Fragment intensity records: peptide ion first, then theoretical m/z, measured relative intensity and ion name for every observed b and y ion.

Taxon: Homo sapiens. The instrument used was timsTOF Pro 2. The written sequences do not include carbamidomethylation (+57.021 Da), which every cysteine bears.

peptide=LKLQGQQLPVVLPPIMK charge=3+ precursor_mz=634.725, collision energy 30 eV
334.7081 / 50.8% [b6++]
455.2794 / 57.1% [b8++]
585.3429 / 68.3% [y5]
698.4269 / 47.6% [y6]
796.4676 / 79.3% [b7]
797.4954 / 46.0% [y7]
896.5638 / 33.3% [y8]
909.5516 / 85.7% [b8]
993.6165 / 41.3% [y9]
1105.6729 / 100.0% [b10]
1106.7006 / 88.9% [y10]

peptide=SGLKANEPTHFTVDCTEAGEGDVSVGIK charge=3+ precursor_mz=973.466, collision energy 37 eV
317.2183 / 34.2% [y3]
457.2769 / 35.8% [b5]
518.2645 / 36.7% [b10++]
571.3198 / 19.2% [b6]
591.7988 / 10.0% [b11++]
602.3872 / 28.3% [y6]
642.3226 / 25.8% [b12++]
691.8568 / 40.0% [b13++]
749.3702 / 9.2% [b14++]
774.4356 / 9.2% [y8]
944.4307 / 10.0% [b17++]
960.4996 / 9.2% [y10]
979.9493 / 100.0% [b18++]
1031.5367 / 38.3% [y11]
1035.5217 / 19.2% [b10]
1072.9813 / 87.5% [b20++]
1110.0179 / 34.2% [y21++]
1159.0055 / 49.2% [b22++]
1160.5793 / 9.2% [y12]
1231.5607 / 49.2% [y23++]
1252.0558 / 17.5% [b24++]
1261.6271 / 11.7% [y13]
1330.1007 / 40.0% [b26++]
1382.7063 / 10.0% [b13]
1386.6427 / 41.7% [b27++]
1387.6687 / 20.0% [y26++]
1421.6577 / 45.8% [y14]
1536.6846 / 20.0% [y15]

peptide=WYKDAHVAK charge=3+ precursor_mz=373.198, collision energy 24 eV
478.2449 / 36.1% [b3]
525.3143 / 100.0% [y5]
640.3413 / 29.2% [y6]
664.3090 / 15.3% [b5]
768.4363 / 41.7% [y7]

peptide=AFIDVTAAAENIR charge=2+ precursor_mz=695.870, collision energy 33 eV
219.1128 / 83.8% [b2]
402.2459 / 14.9% [y3]
447.2238 / 17.6% [b4]
531.2885 / 31.1% [y4]
546.2922 / 32.4% [b5]
602.3256 / 32.4% [y5]
647.3399 / 100.0% [b6]
673.3628 / 72.9% [y6]
744.3999 / 51.4% [y7]
845.4476 / 44.6% [y8]
944.5160 / 14.9% [y9]
1059.5430 / 35.1% [y10]

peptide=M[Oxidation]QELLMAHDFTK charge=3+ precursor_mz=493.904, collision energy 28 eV
324.1610 / 100.0% [y5++]
359.6796 / 78.8% [y6++]
395.2289 / 12.5% [y3]
425.1998 / 63.8% [y7++]
481.7419 / 32.5% [y8++]
510.2558 / 76.3% [y4]
518.2279 / 13.7% [b4]
538.2839 / 91.3% [y9++]
543.2413 / 52.5% [b9++]
602.8052 / 51.3% [y10++]
631.3120 / 63.8% [b5]
647.3148 / 47.5% [y5]
718.3519 / 35.0% [y6]
833.3896 / 12.5% [b7]
849.3923 / 28.8% [y7]

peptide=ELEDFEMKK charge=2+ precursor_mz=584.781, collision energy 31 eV
243.1339 / 21.1% [b2]
275.2078 / 39.5% [y2]
406.2483 / 41.2% [y3]
487.2035 / 8.8% [b4]
535.2908 / 10.5% [y4]
634.2719 / 20.2% [b5]
682.3593 / 50.9% [y5]
797.3862 / 35.1% [y6]
926.4288 / 100.0% [y7]
1039.5128 / 8.8% [y8]

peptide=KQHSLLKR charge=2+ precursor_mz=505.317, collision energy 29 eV
529.3820 / 60.9% [y4]
594.3358 / 11.5% [b5]
616.4141 / 16.1% [y5]
753.4730 / 63.2% [y6]
881.5316 / 100.0% [y7]